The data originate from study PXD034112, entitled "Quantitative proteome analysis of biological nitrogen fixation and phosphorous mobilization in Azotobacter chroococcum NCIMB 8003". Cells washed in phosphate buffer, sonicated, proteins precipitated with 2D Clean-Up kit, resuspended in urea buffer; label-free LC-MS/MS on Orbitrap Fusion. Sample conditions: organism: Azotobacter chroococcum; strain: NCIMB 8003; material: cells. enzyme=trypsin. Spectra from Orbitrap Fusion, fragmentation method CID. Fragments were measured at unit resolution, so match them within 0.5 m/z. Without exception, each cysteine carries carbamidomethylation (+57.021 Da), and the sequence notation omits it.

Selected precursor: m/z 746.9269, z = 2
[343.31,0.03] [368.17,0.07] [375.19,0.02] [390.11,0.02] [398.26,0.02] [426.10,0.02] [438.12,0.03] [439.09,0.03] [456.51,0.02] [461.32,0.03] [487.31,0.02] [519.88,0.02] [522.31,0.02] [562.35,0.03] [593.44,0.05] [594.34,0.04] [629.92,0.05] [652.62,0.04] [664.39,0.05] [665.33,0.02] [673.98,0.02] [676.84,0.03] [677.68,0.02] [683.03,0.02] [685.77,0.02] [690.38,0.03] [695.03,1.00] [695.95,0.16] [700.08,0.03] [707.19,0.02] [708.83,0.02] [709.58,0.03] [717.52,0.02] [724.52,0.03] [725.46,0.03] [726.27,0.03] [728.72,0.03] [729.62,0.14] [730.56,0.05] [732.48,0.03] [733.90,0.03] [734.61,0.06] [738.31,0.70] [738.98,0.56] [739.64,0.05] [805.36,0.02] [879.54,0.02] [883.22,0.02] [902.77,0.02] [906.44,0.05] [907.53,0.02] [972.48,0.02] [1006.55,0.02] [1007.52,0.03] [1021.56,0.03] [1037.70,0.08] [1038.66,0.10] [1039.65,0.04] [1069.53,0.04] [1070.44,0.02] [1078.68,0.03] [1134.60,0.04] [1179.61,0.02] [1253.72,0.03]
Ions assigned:
y3	343.31
y5	593.44
y9	1037.70
b3-NH3	368.17
p-H2O^2	738.31
Plausible peptides:
1. QQQAPAYLHLPVK - confident
Modifications: none | Calculated monoisotopic mass: 1491.8198 Da | Precursor mass error: +13.0 ppm | Share of listed intensity explained: 21% | Precursor neutral mass: 1491.839 Da